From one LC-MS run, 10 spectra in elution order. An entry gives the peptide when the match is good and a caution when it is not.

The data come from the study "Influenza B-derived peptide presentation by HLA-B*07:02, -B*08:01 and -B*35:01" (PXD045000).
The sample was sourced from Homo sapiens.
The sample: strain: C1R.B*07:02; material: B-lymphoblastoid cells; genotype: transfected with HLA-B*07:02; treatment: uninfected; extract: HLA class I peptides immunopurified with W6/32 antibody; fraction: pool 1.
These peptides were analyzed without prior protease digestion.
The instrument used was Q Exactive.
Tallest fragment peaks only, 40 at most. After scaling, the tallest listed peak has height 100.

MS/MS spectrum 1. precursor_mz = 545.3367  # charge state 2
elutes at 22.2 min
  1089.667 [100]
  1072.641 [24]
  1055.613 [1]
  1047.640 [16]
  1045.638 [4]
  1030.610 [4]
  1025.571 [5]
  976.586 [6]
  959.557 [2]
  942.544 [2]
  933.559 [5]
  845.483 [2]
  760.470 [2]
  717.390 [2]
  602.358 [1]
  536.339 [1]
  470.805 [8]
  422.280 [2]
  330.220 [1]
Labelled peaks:
y8	933.559
b7	845.483
prec-H2O++	536.339
prec	1089.667
Assignment: RPRQHGLLL - 80%

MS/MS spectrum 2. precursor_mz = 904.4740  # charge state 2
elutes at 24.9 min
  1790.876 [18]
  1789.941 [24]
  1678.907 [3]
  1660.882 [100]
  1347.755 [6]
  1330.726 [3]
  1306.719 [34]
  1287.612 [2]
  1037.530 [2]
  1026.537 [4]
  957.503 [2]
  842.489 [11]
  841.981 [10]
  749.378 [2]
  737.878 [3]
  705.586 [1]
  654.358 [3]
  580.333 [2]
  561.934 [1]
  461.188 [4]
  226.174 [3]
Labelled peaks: none
Assignment: unknown

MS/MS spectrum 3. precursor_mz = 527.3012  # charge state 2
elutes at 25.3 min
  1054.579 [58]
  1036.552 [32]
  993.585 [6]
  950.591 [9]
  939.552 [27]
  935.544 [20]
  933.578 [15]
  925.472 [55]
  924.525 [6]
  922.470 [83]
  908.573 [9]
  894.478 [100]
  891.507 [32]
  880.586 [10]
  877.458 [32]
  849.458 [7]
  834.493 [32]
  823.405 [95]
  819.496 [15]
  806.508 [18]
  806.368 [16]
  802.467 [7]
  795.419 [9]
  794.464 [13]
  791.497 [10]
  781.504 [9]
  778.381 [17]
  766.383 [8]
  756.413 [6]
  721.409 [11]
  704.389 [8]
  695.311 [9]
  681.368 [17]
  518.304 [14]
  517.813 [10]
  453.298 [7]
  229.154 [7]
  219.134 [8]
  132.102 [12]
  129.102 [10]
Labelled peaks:
y1	132.102
y2	229.154
y8	939.552
prec-H2O++	518.304
Assignment: NPELKDKPL - 15%; else NPELKDKPI - 15%
Leucine and isoleucine cannot be told apart here.

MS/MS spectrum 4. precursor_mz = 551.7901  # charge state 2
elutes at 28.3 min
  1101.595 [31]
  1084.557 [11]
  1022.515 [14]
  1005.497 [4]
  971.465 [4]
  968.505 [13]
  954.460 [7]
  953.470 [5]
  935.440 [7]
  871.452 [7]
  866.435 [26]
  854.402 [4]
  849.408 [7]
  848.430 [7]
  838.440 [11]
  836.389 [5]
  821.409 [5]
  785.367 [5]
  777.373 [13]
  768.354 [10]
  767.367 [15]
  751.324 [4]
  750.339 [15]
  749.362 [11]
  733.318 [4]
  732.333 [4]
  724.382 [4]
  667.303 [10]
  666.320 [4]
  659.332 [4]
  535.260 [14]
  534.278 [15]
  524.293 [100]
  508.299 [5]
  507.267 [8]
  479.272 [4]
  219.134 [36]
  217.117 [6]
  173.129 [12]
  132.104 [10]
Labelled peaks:
y1	132.104
y2	219.134
y5	534.278
y7	749.362
b7	785.367
b9	971.465
y7-NH3	732.333
b6-H2O	666.320
b6-NH3	667.303
b7-H2O	767.367
b7-NH3	768.354
b8-H2O	866.435
b9-H2O	953.470
b9-NH3	954.460
Assignment: QPKTNDTVSI - 95%
Organism: Homo sapiens
Residues whose order the peaks leave open: Q1-K3, T4-N5, D6-T7

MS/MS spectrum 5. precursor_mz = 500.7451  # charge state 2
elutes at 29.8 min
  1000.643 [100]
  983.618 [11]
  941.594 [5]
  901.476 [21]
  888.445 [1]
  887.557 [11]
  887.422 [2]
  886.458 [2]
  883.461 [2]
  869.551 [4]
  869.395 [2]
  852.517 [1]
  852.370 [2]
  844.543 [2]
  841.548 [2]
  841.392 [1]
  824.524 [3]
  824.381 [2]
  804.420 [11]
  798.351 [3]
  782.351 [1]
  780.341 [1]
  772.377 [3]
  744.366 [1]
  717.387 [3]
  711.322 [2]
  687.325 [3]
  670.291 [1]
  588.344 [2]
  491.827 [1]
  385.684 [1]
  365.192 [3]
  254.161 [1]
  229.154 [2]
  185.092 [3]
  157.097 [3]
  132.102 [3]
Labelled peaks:
y1	132.102
y6++	365.192
b2	185.092
b6	670.291
b7	798.351
b8	869.395
b7-H2O	780.341
b8-NH3	852.370
a2	157.097
a8	841.392
Assignment: SPSFHNQAI - 85%
Organism: Homo sapiens
Residues whose order the peaks leave open: S1-P2, F4-N6

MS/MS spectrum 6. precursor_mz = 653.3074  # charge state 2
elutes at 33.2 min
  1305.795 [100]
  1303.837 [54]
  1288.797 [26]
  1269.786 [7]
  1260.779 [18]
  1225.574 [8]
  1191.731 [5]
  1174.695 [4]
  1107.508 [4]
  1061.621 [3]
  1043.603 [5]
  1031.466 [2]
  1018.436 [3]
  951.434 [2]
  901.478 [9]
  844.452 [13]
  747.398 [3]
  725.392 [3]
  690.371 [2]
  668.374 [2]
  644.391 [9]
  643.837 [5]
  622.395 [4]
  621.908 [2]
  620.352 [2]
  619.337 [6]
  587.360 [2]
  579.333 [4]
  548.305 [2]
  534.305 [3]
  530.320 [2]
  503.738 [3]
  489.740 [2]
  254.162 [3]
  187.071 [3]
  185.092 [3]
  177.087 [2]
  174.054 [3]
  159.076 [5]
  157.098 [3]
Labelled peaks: none
Assignment: no reliable match

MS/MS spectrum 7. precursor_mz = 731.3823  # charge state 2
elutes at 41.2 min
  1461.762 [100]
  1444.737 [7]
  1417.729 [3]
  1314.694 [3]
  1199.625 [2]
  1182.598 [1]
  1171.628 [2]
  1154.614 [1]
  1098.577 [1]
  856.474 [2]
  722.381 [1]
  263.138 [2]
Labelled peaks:
y2	263.138
b7	856.474
b10	1098.577
b11	1199.625
b11-NH3	1182.598
a11	1171.628
prec-H2O++	722.381
prec	1461.762
Assignment: RPRLGFEGGQTPF - 90%
Organism: Homo sapiens
Residues whose order the peaks leave open: R1-E7, G8-Q10, P12-F13

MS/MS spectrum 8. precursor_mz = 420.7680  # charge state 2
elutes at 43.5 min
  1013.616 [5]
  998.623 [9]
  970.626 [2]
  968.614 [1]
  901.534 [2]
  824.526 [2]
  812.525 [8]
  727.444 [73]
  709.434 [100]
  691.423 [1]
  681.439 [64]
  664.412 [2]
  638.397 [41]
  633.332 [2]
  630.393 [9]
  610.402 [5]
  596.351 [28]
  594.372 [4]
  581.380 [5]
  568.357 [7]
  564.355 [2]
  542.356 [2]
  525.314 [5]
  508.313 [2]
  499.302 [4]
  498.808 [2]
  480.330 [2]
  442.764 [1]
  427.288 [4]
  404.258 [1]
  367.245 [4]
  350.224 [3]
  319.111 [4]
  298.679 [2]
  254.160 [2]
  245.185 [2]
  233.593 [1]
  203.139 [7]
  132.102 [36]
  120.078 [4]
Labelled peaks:
y1	132.102
y2	203.139
y6	630.393
y7	727.444
b3	367.245
b4	480.330
b5	581.380
b6	638.397
b7	709.434
b5-NH3	564.355
b7-H2O	691.423
a6	610.402
a7	681.439
internal-PR	254.160
internal-PRLTG	525.314
internal-PRLTGA	596.351
Assignment: LPRLTGAL - 98%
Organism: Homo sapiens
Residues whose order the peaks leave open: none

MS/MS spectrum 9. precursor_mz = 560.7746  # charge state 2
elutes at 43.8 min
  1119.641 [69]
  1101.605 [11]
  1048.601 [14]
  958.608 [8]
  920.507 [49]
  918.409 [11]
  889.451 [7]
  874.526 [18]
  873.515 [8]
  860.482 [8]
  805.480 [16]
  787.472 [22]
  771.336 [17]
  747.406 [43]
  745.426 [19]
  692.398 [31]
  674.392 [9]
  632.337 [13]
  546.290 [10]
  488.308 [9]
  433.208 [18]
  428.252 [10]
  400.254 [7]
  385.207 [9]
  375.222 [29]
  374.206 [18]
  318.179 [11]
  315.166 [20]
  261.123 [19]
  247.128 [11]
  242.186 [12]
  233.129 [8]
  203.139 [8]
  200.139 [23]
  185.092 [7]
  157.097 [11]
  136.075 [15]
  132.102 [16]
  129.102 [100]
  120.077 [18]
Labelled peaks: none
Assignment: no peptide assigned

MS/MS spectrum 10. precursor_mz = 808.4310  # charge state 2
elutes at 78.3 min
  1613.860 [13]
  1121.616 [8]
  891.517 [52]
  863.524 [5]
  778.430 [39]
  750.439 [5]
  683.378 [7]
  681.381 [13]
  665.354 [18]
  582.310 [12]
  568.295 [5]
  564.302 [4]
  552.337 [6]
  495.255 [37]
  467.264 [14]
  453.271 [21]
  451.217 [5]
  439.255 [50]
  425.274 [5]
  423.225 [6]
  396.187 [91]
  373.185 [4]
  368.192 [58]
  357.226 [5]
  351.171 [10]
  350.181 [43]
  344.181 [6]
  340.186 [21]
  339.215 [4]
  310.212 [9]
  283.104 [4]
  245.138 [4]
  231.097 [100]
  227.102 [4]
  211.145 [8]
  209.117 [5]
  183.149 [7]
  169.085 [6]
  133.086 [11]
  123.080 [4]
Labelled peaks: none
Assignment: unassigned